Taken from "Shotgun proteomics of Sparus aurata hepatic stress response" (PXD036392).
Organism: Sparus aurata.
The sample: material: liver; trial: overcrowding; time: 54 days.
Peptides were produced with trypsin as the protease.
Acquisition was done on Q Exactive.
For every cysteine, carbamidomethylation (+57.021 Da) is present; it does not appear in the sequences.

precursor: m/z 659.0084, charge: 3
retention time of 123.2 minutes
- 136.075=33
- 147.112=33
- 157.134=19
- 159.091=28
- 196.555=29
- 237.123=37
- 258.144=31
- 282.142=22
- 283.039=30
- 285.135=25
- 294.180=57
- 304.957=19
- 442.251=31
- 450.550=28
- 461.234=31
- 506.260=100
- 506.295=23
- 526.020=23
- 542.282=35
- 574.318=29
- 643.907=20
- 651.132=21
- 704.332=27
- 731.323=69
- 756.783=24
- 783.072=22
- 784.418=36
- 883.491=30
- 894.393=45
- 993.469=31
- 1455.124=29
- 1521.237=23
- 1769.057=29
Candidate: NKPTTLEVVVDSWPDFK
Estimated confidence: secure, 99%
Modified residues: none
Elemental formula: C91H139N21O28
Precursor mass error: -3.3 ppm
Bonds covered: 8 of 16
Taxon: Sparus aurata
Order not fixed by the main ion series: N1-T5, L6-E7, D11-W13, P14-D15
Matched peaks:
ion	m/z
y1	147.112
immonium W	159.091
y2	294.180
b8 2+	442.251
y4	506.260
b5	542.282
b7	784.418
b8	883.491
y7	894.393
y8	993.469